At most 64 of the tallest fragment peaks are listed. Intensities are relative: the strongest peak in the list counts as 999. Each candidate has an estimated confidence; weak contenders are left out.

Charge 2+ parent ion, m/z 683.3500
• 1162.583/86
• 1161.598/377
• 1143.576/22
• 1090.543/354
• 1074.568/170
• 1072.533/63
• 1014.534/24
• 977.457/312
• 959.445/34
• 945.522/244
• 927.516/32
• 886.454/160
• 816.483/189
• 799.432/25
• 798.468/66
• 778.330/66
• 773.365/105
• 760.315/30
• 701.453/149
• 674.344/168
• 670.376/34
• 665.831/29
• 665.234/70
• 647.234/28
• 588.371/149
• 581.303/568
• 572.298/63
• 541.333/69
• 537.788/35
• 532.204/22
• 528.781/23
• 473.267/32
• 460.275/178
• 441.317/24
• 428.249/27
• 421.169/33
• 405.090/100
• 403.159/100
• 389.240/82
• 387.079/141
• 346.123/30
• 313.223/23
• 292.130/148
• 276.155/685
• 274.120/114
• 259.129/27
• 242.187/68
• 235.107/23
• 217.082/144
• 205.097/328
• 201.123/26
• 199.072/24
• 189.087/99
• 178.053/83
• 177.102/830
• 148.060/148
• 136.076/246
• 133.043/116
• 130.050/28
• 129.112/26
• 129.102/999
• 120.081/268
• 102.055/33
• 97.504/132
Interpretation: GFSEEDLKAIKE (near certain, 99%)
PTMs: none
Matched intensity: 74%
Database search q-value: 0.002
Precursor neutral mass: 1364.685 Da
Residues the ladder does not order: G1-F2
Annotation: 102.055 -> immonium E, 120.081 -> immonium F, 130.050 -> y1-H2O, 148.060 -> y1, 177.102 -> a2, 189.087 -> int(SE-CO), 199.072 -> int(SE-H2O), 205.097 -> b2, 217.082 -> int(SE), 235.107 -> int(FS), 242.187 -> int(LK), 259.129 -> y2-NH3, 274.120 -> b3-H2O, 276.155 -> y2, 292.130 -> b3, 313.223 -> int(LKA), 346.123 -> int(SEE), 389.240 -> y3, 403.159 -> b4-H2O, 421.169 -> b4, 428.249 -> int(DLKA), 441.317 -> int(KAIK), 460.275 -> y4, 473.267 -> y8^2+, 528.781 -> y9-H2O^2+, 532.204 -> b5-H2O, 537.788 -> y9^2+, 572.298 -> y10-H2O^2+, 581.303 -> y10^2+, 588.371 -> y5, 647.234 -> b6-H2O, 665.234 -> b6, 674.344 -> parent-H2O^2+, 701.453 -> y6, 760.315 -> b7-H2O, 778.330 -> b7, 798.468 -> y7-H2O, 816.483 -> y7, 927.516 -> y8-H2O, 945.522 -> y8, 959.445 -> b9-H2O, 977.457 -> b9, 1072.533 -> b10-H2O, 1074.568 -> y9, 1090.543 -> b10, 1143.576 -> y10-H2O, 1161.598 -> y10

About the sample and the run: Recorded for this sample: organism: Tityus metuendus; material: crude soluble venom; extract: multi-enzymatic limited digestion (trypsin, Glu-C, chymotrypsin); method: nanoLC-MS/MS, Q Exactive Plus, positive mode, DDA Top12. Fragmentation used: HCD.